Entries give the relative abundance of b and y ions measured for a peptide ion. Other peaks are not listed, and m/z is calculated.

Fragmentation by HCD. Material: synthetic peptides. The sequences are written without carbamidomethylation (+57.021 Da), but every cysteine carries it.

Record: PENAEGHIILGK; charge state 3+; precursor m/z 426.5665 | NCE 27
(147.11, 658) "y1+"
(159.11, 67) "y3++"
(204.13, 663) "y2+"
(227.10, 631) "b2+"
(317.22, 511) "y3+"
(340.73, 199) "y6++"
(341.15, 140) "b3+"
(368.16, 999) "b7++"
(369.24, 400) "y7++"
(412.18, 145) "b4+"
(424.70, 815) "b8++"
(430.30, 711) "y4+"
(433.76, 131) "y8++"
(469.28, 305) "y9++"
(481.24, 452) "b9++"
(526.30, 999) "y10++"
(537.78, 268) "b10++"
(541.23, 120) "b5+"
(543.39, 488) "y5+"
(566.29, 112) "b11++"
(590.82, 663) "y11++"
(735.31, 335) "b7+"
(737.47, 170) "y7+"
(866.51, 141) "y8+"

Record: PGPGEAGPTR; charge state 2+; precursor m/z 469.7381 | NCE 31
(155.08, 274) "b2+"
(175.12, 135) "y1+"
(309.16, 40) "b4+"
(392.70, 999) "y8++"
(421.21, 220) "y9++"
(430.24, 203) "y4+"
(438.20, 61) "b5+"
(501.28, 360) "y5+"
(509.24, 63) "b6+"
(630.32, 137) "y6+"
(687.34, 266) "y7+"
(784.39, 311) "y8+"
(841.42, 524) "y9+"

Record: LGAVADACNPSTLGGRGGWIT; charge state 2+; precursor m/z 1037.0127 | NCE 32
(171.11, 151) "b2+"
(233.15, 9) "y2+"
(242.15, 443) "b3+"
(341.22, 95) "b4+"
(412.26, 67) "b5+"
(509.28, 95) "y10++"
(527.28, 91) "b6+"
(598.32, 51) "b7+"
(601.32, 15) "y12++"
(738.36, 11) "y14++"
(746.39, 88) "y7+"
(758.35, 37) "b8+"
(803.42, 492) "y8+"
(872.39, 64) "b9+"
(916.50, 215) "y9+"
(920.94, 12) "b19++"
(977.48, 12) "b20++"
(1017.55, 122) "y10+"
(1056.48, 11) "b11+"
(1104.58, 97) "y11+"
(1201.63, 999) "y12+"
(1315.68, 276) "y13+"
(1475.71, 186) "y14+"
(1546.74, 117) "y15+"
(1661.77, 86) "y16+"
(1732.81, 61) "y17+"

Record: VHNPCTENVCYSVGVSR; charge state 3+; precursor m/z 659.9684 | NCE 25
(175.12, 20) "y1+"
(237.13, 91) "b2+"
(259.16, 9) "y5++"
(262.15, 136) "y2+"
(302.67, 15) "y6++"
(351.18, 95) "b3+"
(355.16, 6) "b6++"
(361.22, 66) "y3+"
(384.21, 82) "y7++"
(418.24, 653) "y4+"
(419.68, 41) "b7++"
(464.22, 282) "y8++"
(476.70, 348) "b8++"
(513.76, 105) "y9++"
(517.31, 282) "y5+"
(526.23, 567) "b9++"
(570.78, 41) "y10++"
(604.34, 739) "y6+"
(606.25, 140) "b10++"
(608.26, 84) "b5+"
(635.30, 7) "y11++"
(685.82, 9) "y12++"
(687.78, 67) "b11++"
(709.31, 62) "b6+"
(731.30, 87) "b12++"
(767.40, 837) "y7+"
(780.83, 21) "b13++"
(809.34, 43) "b14++"
(814.36, 49) "y14++"
(838.35, 159) "b7+"
(858.88, 16) "b15++"
(871.39, 23) "y15++"
(927.44, 999) "y8+"
(952.39, 442) "b8+"
(1026.50, 106) "y9+"
(1051.46, 360) "b9+"
(1140.55, 71) "y10+"
(1211.49, 99) "b10+"
(1269.59, 6) "y11+"
(1374.56, 7) "b11+"

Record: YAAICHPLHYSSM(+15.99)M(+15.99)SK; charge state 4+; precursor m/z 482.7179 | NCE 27
(147.11, 21) "y1+"
(234.14, 18) "y2+"
(235.11, 371) "b2+"
(306.14, 45) "b3+"
(355.18, 14) "b9+++"
(381.18, 17) "y3+"
(404.85, 28) "y10+++"
(433.18, 68) "y7++"
(501.70, 88) "y8++"
(503.88, 206) "y12+++"
(532.26, 116) "b9++"
(541.58, 285) "y13+++"
(565.25, 999) "y14+++"
(588.93, 717) "y15+++"
(606.77, 347) "y10++"
(615.25, 86) "y5+"
(675.30, 221) "y11++"
(702.28, 226) "y6+"
(755.32, 615) "y12++"
(811.86, 194) "y13++"
(865.34, 152) "y7+"
(1002.40, 49) "y8+"

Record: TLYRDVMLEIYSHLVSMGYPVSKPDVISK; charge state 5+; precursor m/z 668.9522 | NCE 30
(147.11, 81) "y1+"
(215.14, 416) "b2+"
(234.14, 214) "y2+"
(325.17, 57) "b5++"
(329.69, 13) "y6++"
(347.23, 45) "y3+"
(357.21, 124) "y10+++"
(374.70, 142) "b6++"
(393.74, 18) "y7++"
(411.57, 12) "y11+++"
(437.26, 68) "y8++"
(440.22, 79) "b7++"
(446.30, 94) "y4+"
(474.26, 22) "y13+++"
(486.79, 30) "y9++"
(496.77, 65) "b8++"
(503.27, 8) "y14+++"
(535.32, 999) "y10++"
(541.27, 19) "b13+++"
(561.29, 66) "b9++"
(616.85, 80) "y11++"
(617.83, 22) "b10++"
(619.67, 118) "y17+++"
(645.36, 148) "y12++"
(648.68, 132) "y18+++"
(649.33, 209) "b5+"
(658.38, 252) "y6+"
(699.36, 12) "b11++"
(703.03, 341) "y19+++"
(710.88, 60) "y13++"
(740.73, 442) "y20+++"
(748.40, 533) "b6+"
(754.39, 234) "y14++"
(783.74, 420) "y21+++"
(786.47, 47) "y7+"
(803.93, 145) "y15++"
(811.41, 112) "b13++"
(821.44, 296) "y22+++"
(823.42, 38) "b21+++"
(860.47, 93) "y16++"
(865.12, 44) "y23+++"
(867.95, 43) "b14++"
(873.50, 194) "y8+"
(879.44, 559) "b7+"
(917.48, 67) "b15++"
(929.00, 37) "y17++"
(961.00, 27) "b16++"
(992.52, 123) "b8+"
(1054.05, 42) "y19++"
(1055.03, 69) "b18++"
(1069.63, 220) "y10+"
(1110.59, 17) "y20++"
(1121.57, 103) "b9+"
(1136.56, 12) "b19++"
(1232.69, 14) "y11+"
(1234.62, 17) "b21++"
(1234.65, 17) "b10+"

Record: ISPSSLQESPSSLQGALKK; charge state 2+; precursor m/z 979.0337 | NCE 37
(147.11, 101) "y1+"
(201.12, 180) "b2+"
(275.21, 236) "y2+"
(385.21, 209) "b4+"
(388.29, 112) "y3+"
(459.33, 143) "y4+"
(472.24, 159) "b5+"
(514.81, 58) "y10++"
(516.35, 467) "y5+"
(644.41, 184) "y6+"
(757.49, 156) "y7+"
(844.53, 124) "y8+"
(878.98, 119) "y17++"
(931.56, 110) "y9+"
(1028.61, 999) "y10+"
(1115.64, 772) "y11+"
(1244.68, 569) "y12+"
(1372.74, 222) "y13+"
(1485.83, 149) "y14+"
(1572.86, 98) "y15+"
(1659.89, 77) "y16+"

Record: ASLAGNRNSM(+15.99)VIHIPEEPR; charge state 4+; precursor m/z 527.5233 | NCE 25
(159.08, 135) "b2+"
(175.12, 5) "y1+"
(272.16, 25) "b3+"
(272.17, 155) "y2+"
(314.16, 65) "y5++"
(343.20, 37) "b4+"
(370.70, 9) "y6++"
(401.21, 17) "y3+"
(439.23, 30) "y7++"
(441.90, 5) "y11+++"
(456.57, 4) "b13+++"
(494.26, 4) "b14+++"
(495.77, 11) "y8++"
(514.26, 13) "b6+"
(530.26, 8) "y4+"
(531.94, 4) "y13+++"
(545.31, 14) "y9++"
(569.96, 27) "y14+++"
(588.97, 560) "y15+++"
(612.64, 999) "b17+++"
(612.64, 999) "y16+++"
(618.82, 7) "y10++"
(627.31, 318) "y5+"
(644.99, 29) "b18+++"
(650.34, 641) "y17+++"
(679.35, 243) "y18+++"
(684.35, 36) "b13++"
(719.36, 10) "y12++"
(740.39, 42) "y6+"
(740.89, 6) "b14++"
(854.43, 4) "y14++"
(877.45, 46) "y7+"
(882.94, 14) "y15++"

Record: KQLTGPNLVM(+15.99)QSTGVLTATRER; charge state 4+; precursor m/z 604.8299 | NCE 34
(175.12, 942) "y1+"
(257.16, 98) "b2+"
(313.19, 56) "b6++"
(370.24, 95) "b3+"
(423.74, 72) "y7++"
(426.75, 216) "b8++"
(471.29, 75) "b4+"
(489.25, 116) "y13+++"
(501.79, 185) "y9++"
(528.31, 167) "b5+"
(552.31, 267) "y10++"
(561.31, 106) "y4+"
(595.83, 826) "y11++"
(657.35, 165) "b12++"
(659.86, 681) "y12++"
(733.38, 999) "y13++"
(739.41, 642) "b7+"
(782.91, 266) "y14++"
(852.49, 388) "b8+"